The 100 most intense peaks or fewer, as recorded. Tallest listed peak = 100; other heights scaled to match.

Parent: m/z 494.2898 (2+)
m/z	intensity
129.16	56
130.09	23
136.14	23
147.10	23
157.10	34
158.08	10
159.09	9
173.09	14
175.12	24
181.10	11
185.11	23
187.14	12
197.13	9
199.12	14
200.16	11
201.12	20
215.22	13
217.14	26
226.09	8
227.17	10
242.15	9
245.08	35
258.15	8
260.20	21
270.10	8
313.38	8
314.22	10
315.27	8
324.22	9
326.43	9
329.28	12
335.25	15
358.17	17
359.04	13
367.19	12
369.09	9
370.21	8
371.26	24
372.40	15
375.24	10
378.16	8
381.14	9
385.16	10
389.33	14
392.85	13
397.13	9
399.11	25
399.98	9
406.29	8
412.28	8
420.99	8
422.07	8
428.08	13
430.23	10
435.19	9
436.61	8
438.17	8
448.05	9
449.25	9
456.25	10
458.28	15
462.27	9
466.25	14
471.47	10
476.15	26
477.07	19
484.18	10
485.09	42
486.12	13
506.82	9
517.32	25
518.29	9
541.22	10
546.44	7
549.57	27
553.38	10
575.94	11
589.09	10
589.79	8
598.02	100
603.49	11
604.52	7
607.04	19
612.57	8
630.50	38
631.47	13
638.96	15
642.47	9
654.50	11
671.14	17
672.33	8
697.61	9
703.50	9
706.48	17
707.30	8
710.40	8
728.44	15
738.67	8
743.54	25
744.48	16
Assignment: EDILKELK (prob. 98%)
Modifications: none | Chemical formula: C44H78N10O15 | Error: +0.2 ppm | From protein: Myeloid differentiation primary response protein MyD88 (Myd88, P22366) | Location: 99-106 | Taxon: Mus musculus | Precursor neutral mass: 986.565 Da
Annotation: y1-H2O at 129.16 | y1 at 147.10 | a2 at 217.14 | y2-H2O at 242.15 | b2 at 245.08 | y2 at 260.20 | b3 at 358.17 | y3-H2O at 371.26 | y3 at 389.33 | prec-H2O++ at 485.09 | y4 at 517.32 | y4 M+1 at 518.29 | y5 at 630.50 | y5 M+1 at 631.47 | b6-H2O at 710.40 | b6 at 728.44 | y6 at 743.54

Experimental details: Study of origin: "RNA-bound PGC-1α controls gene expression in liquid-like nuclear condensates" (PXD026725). The material is from Mus musculus. Peptides were produced with trypsin as the protease. Fragment masses are of low resolution, good to about 0.5 m/z.